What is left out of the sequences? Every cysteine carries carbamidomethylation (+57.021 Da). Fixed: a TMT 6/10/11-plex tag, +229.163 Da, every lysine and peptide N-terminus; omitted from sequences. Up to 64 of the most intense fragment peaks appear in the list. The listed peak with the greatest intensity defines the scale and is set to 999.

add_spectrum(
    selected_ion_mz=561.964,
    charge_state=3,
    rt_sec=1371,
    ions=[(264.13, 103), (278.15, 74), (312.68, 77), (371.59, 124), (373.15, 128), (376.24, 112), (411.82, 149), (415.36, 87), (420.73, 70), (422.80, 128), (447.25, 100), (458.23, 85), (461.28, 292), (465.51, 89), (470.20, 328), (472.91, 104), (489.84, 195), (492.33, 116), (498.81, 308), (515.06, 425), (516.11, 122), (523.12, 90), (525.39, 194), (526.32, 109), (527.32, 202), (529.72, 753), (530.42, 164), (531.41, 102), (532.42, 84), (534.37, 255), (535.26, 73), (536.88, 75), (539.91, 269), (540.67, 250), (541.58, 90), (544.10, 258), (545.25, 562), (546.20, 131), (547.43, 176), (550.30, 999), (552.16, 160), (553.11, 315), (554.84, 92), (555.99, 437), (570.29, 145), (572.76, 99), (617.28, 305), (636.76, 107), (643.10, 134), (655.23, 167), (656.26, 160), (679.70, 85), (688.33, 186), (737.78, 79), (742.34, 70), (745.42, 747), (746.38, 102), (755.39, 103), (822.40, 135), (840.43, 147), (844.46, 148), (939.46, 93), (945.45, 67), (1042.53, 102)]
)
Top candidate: NNSPPTVGAFGHTR
Conf.: 99%
Mods: only the fixed ones | Explained intensity: 45% | Backbone bonds with an ion: 11 of 13 | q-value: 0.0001 | Source protein: Ankyrin repeat and LEM domain-containing protein 2 (ANKLE2, Q86XL3) | Taxon: Homo sapiens | Measured neutral mass: 1682.870 Da | Stretches of unproven order: N1-N2, H12-T13
Ion assignments: 745.42 is y7, 545.25 is b3, 555.99 is prec-H2O³⁺, 470.20 is y4, 498.81 is b8²⁺, 617.28 is y5, 461.28 is b7-H2O²⁺, 534.37 is b9²⁺, 489.84 is b8-H2O²⁺, 525.39 is b9-H2O²⁺, 688.33 is y6, 844.46 is y8, 840.43 is b6, 570.29 is y11²⁺, 822.40 is b6-H2O, 546.20 is b3+i, 373.15 is y7²⁺, 422.80 is y8²⁺, 636.76 is b11²⁺, 755.39 is b13²⁺, 1042.53 is y10, 746.38 is y7+i, 939.46 is b7, 458.23 is b2, 420.73 is b6²⁺, 945.45 is y9

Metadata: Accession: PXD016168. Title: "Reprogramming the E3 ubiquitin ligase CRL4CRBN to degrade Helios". Sample from Homo sapiens. Experimental condition: run type: fraction series; strain: Jurkat; material: cells; health: T-cell acute lymphoblastic leukemia cell line; time: 4 hours; tmt channels: vehicle (DMSO) x3, ALV1 1 µM, ALV2 1 µM; fraction: 3. Digestion protease: trypsin. MS instrument: Orbitrap Fusion Lumos | fragmentation: CID. Fragment m/z values are accurate only to about 0.5.